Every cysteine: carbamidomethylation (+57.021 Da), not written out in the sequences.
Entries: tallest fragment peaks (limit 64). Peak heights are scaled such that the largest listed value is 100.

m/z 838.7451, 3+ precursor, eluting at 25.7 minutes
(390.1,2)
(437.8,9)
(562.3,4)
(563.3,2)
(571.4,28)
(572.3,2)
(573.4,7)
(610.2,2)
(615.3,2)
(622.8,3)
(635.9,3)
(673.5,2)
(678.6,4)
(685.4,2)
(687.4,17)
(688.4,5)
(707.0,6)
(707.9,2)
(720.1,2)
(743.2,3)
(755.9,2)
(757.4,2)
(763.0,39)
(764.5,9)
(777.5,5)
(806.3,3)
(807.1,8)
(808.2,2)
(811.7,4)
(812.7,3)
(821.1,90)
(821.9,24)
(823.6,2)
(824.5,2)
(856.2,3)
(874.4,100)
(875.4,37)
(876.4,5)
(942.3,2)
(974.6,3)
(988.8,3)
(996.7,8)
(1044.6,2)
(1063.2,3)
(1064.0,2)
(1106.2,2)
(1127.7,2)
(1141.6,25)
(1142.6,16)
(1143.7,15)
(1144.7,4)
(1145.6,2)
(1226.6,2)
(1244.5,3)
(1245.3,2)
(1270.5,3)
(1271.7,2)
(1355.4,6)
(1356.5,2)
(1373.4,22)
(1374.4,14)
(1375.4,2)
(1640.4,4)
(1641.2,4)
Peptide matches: {"EVPGADRYQEVEPGIPGSAATSQR": "secure"}
Elemental formula: C106H168N32O39
Mass error: -0.5 ppm
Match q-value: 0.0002
Precursor neutral mass: 2513.213 Da
Order not fixed by the main ion series: E1-V2, P3-E10, G17-A19, A20-T21, S22-R24
Fragment ions:
- 390.1: y3
- 437.8: y9^2+
- 562.3: y5
- 571.4: y12^2+
- 573.4: b10^2+
- 622.8: b11^2+
- 635.9: y13^2+
- 685.4: y14^2+
- 687.4: b12^2+
- 763.0: y22^3+
- 764.5: b14^2+
- 777.5: y8
- 821.1: b15^2+
- 874.4: y9
- 875.4: y9 M+1
- 1044.6: y11
- 1063.2: b21^2+
- 1141.6: y12
- 1142.6: y12 M+1
- 1244.5: b11
- 1270.5: y13
- 1271.7: y13 M+1
- 1373.4: b12
- 1374.4: b12 M+1

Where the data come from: The sample was taken from Rattus norvegicus. The sample: strain: Brown Norway; material: retina. Digestion enzyme: trypsin. Instrument of acquisition: LTQ Orbitrap Velos. Expect fragment mass errors of up to 0.5 m/z.